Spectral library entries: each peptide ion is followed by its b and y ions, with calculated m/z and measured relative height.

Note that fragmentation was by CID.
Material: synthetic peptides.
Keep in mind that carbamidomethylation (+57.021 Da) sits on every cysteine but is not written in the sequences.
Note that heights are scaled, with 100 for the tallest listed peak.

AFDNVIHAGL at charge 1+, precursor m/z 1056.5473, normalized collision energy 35
397.219	17	y4
510.303	9	y5
547.251	5	b5
609.372	2	y6
660.335	3	b6
723.415	12	y7
797.394	39	b7
838.442	4	y8
868.431	100	b8
925.453	26	b9

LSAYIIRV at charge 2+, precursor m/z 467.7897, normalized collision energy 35
201.123	31	b2
272.160	7	b3
274.187	24	y2
332.213	1	y5++
367.732	14	y6++
387.271	65	y3
409.250	90	b7++
411.248	3	y7++
435.224	26	b4
500.355	70	y4
548.308	28	b5
661.392	11	b6
663.419	60	y5
734.456	100	y6
817.493	12	b7
821.488	21	y7

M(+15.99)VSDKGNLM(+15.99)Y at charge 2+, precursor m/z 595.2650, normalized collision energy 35
182.081	2	y1
247.111	11	b2
329.117	16	y2
334.143	3	b3
431.210	11	b8++
442.201	7	y3
449.170	2	b4
504.728	100	b9++
556.244	1	y4
577.265	11	b5
613.265	2	y5
741.360	2	y6
748.329	8	b7
856.387	6	y7
861.413	24	b8
943.419	31	y8
1008.449	5	b9

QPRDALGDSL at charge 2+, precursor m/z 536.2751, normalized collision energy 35
219.134	100	y2
334.161	15	y3
391.182	42	y4
423.719	15	y8++
427.212	19	b8++
470.728	88	b9++
472.246	8	y9++
497.247	8	b4
504.266	46	y5
568.284	8	b5
575.304	12	y6
681.368	35	b6
738.389	12	b7
853.416	35	b8
940.448	8	b9

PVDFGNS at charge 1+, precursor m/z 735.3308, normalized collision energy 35
277.114	2	y3
312.155	61	b3
424.183	24	y4
459.224	54	b4
516.245	47	b5
539.210	32	y5
630.288	100	b6
638.278	6	y6

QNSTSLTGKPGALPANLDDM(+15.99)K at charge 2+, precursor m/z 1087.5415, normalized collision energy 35
409.175	9	y3
524.202	9	y4
637.286	3	y5
712.381	3	b15++
751.329	6	y6
772.393	9	y15++
828.935	6	y16++
872.451	6	y17++
917.469	12	b9
919.419	75	y8
922.975	6	y18++
940.971	6	b19++
966.491	12	y19++
1014.521	12	b10
1023.512	25	y20++
1032.503	19	y9
1142.580	6	b12
1160.562	3	y11
1255.664	22	b13
1257.614	100	y12
1385.709	6	y13
1423.754	6	b15
1442.731	16	y14
1543.778	12	y15
1650.881	3	b17
1765.908	9	b18
1880.935	16	b19

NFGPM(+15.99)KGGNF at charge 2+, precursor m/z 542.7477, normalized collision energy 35
166.086	3	y1
261.637	1	y5++
262.119	42	b2
280.129	3	y2
319.140	17	b3
383.681	10	y7++
394.172	5	y4
403.187	3	b8++
412.192	35	y8++
460.208	44	b9++
485.726	36	y9++
522.267	6	y5
563.228	6	b5
691.323	4	b6
748.345	3	b7
766.355	39	y7
805.366	8	b8
823.377	100	y8
919.409	5	b9

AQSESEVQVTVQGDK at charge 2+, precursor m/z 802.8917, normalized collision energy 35
262.140	2	y2
287.135	2	b3
319.161	14	y3
373.706	3	y7++
416.178	9	b4
437.735	3	y8++
447.220	35	y4
487.269	3	y9++
503.210	3	b5
546.288	26	y5
551.791	3	y10++
595.307	2	y11++
632.252	12	b6
647.336	100	y6
659.828	4	y12++
703.344	26	y13++
731.321	24	b7
746.404	51	y7
767.373	13	y14++
859.379	19	b8
874.463	80	y8
958.448	51	b9
973.531	47	y9
1059.495	15	b10
1102.574	16	y10
1158.564	17	b11
1189.606	38	y11
1286.622	21	b12
1318.649	10	y12
1343.644	3	b13
1405.681	44	y13
1458.671	8	b14

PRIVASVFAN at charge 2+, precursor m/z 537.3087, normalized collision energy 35
204.098	17	y2
254.161	3	b2
351.166	34	y3
362.229	4	b7++
367.245	2	b3
435.763	43	b8++
450.235	8	y4
466.314	22	b4
471.282	43	b9++
608.304	11	y6
624.383	16	b6
707.372	2	y7
723.451	100	b7
820.456	2	y8
870.520	73	b8
941.557	82	b9

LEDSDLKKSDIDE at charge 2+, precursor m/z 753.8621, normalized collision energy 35
243.134	5	b2
263.087	4	y2
358.161	4	b3
376.171	3	y3
445.193	3	b4
465.251	2	b8++
474.256	6	y8++
491.198	1	y4
508.767	1	b9++
531.769	2	y9++
560.220	9	b5
566.280	7	b10++
575.285	24	y10++
578.230	3	y5
622.822	15	b11++
632.799	32	y11++
673.304	10	b6
680.336	100	b12++
697.320	14	y12++
706.325	22	y6
801.399	5	b7
834.420	13	y7
929.494	9	b8
947.504	12	y8
1016.526	4	b9
1062.531	4	y9
1131.553	12	b10
1149.563	6	y10
1244.637	4	b11
1264.590	18	y11

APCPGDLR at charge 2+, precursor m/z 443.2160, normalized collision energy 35
169.097	5	b2
175.119	3	y1
288.203	100	y2
329.128	37	b3
359.171	67	y6++
403.230	2	y3
407.697	50	y7++
426.181	2	b4
460.251	3	y4
557.304	74	y5
598.229	73	b6
711.313	1	b7
717.335	28	y6

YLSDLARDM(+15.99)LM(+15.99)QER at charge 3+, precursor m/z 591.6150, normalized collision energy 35
277.155	8	b2
479.214	1	b4
541.253	1	b9++
555.755	3	y8++
579.255	4	y4
647.816	7	y10++
705.329	6	y11++
748.845	100	y12++
805.387	5	y13++